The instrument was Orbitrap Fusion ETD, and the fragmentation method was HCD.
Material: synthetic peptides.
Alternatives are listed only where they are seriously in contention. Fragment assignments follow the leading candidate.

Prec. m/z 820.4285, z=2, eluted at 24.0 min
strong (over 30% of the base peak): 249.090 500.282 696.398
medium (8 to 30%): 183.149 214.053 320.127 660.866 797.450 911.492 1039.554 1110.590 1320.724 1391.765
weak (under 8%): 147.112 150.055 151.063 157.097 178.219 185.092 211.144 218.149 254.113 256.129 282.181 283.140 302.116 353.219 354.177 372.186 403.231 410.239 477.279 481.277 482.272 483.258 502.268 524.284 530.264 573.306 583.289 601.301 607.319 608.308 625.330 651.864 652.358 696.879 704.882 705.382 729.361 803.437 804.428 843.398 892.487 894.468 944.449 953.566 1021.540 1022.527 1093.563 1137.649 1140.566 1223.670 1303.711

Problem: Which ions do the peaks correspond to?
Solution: 147.112 (y1 +K), 218.149 (y2 +A), 403.231 (y4 +GQ), 500.282 (y5 +P), 696.398 (y7 +PV), 797.450 (y8 +T), 911.492 (y9 +N), 1039.554 (y10 +Q), 1110.590 (y11 +A), 1223.670 (y12 +I), 1320.724 (y13 +P), 660.866 (y13 2+), 1391.765 (y14 +A), 249.090 (b2 +TM[Oxidation]), 320.127 (b3 +A), 530.264 (b5 +PI), 601.301 (b6 +A), 729.361 (b7 +Q), 843.398 (b8 +N), 944.449 (b9 +T), 1140.566 (b11 +PV), 483.258 (y5-NH3), 894.468 (y9-NH3), 1021.540 (y10-H2O), 1022.527 (y10-NH3), 1093.563 (y11-NH3), 651.864 (y13-H2O 2+), 652.358 (y13-NH3 2+), 185.092 (b2-CH4SO), 256.129 (b3-CH4SO), 302.116 (b3-H2O), 583.289 (b6-H2O), 502.268 (a5), 573.306 (a6), 183.149 (int. PI-CO), 211.144 (int. PI), 282.181 (int. API), 283.140 (int. PGQ), 353.219 (int. APIA), 354.177 (int. PGQA), 410.239 (int. PIAQ), 524.284 (int. PIAQN), 625.330 (int. PIAQNT)

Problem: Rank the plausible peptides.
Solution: TM[Oxidation]APIAQNTPVPGQAK, 99%

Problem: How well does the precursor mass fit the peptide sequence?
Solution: Calculated m/z: 820.4272; error: +1.5 ppm.

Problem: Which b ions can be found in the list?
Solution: b2, b3, b5, b6, b7, b8, b9 and b11.